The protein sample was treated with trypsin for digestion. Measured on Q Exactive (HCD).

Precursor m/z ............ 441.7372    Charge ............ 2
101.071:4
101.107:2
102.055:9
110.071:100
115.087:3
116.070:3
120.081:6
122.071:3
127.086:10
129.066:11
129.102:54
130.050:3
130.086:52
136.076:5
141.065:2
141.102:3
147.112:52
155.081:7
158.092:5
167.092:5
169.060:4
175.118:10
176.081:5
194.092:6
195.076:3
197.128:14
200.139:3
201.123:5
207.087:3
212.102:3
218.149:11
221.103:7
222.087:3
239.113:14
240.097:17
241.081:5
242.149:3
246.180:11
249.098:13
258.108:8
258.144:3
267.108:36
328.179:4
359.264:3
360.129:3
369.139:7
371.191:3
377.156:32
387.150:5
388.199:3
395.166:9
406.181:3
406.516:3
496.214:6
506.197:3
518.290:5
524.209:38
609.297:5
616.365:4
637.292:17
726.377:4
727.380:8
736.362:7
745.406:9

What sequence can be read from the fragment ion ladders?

The precursor is at m/z 441.7372, its charge is 2+, and its neutral mass is 881.460 Da.

y ladder (C-terminus first), start = water + proton (19.018):
y1 147.112: +128.094 = K
y2 246.180: +99.068 = V
y3 359.264: +113.084 = L/I
y5 616.365: +257.101 = a gap that may be A + W, or C(+57.02) + P, or E + Q (this step gives no order)
y6 745.406: +129.041 = E
Last y ion to whole peptide (MH+): 137.06 = H

b ladder (N-terminus first), start = proton (1.007):
b2 267.108: +266.101 = a gap that may be E + H (this step gives no order)
b3 395.166: +128.058 = Q
b4 524.209: +129.043 = E
b5 637.292: +113.083 = L/I
b6 736.362: +99.070 = V
Last b -> MH+ - H2O (whole peptide): 128.09 = K

Result: HEQEIVK, 881.461 Da (calculated). These steps cannot tell L from I.

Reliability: 0.99
Ions assigned:
m/z 147.112: y1+
m/z 246.180: y2+
m/z 359.264: y3+
m/z 616.365: y5+
m/z 745.406: y6+
m/z 267.108: b2+
m/z 395.166: b3+
m/z 524.209: b4+
m/z 637.292: b5+
m/z 736.362: b6+
m/z 129.102: y1-H2O+
m/z 130.086: y1-NH3+
m/z 249.098: b2-H2O+
m/z 377.156: b3-H2O+
m/z 506.197: b4-H2O+
m/z 239.113: a2+
m/z 496.214: a4+
m/z 609.297: a5+
m/z 240.097: internal EQ-H2O
m/z 258.108: internal EQ
m/z 369.139: internal EQE-H2O
m/z 371.191: internal QEI
m/z 387.150: internal EQE
m/z 101.071: Q immonium
m/z 101.107: K immonium
m/z 102.055: E immonium
m/z 110.071: H immonium